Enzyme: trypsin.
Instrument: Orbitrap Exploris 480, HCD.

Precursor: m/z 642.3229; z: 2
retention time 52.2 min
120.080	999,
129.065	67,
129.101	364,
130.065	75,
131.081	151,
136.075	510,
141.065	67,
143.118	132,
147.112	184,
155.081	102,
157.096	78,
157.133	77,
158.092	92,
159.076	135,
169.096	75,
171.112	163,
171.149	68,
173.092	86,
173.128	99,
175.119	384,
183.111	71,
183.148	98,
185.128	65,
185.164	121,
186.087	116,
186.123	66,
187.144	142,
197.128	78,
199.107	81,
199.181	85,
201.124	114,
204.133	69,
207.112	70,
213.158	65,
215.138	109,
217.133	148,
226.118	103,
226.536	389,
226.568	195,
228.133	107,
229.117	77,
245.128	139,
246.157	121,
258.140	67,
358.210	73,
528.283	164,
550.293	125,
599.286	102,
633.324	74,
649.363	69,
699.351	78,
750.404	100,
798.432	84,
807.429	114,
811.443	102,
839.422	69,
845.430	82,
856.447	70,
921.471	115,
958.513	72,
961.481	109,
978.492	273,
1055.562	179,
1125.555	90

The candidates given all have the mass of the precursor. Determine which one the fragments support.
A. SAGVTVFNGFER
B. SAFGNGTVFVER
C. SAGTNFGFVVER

B, i.e. SAFGNGTVFVER. The number of matched b and y ions is 3 for A, 9 for B and 4 for C.

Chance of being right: 99%
Interpreted peaks: 120.080: imm. F; 131.081: a2; 141.065: b2-H2O; 158.092: y1-NH3; 159.076: b2; 175.119: y1; 550.293: y4; 649.363: y5; 750.404: y6; 807.429: y7; 921.471: y8; 961.481: y9-NH3; 978.492: y9; 1125.555: y10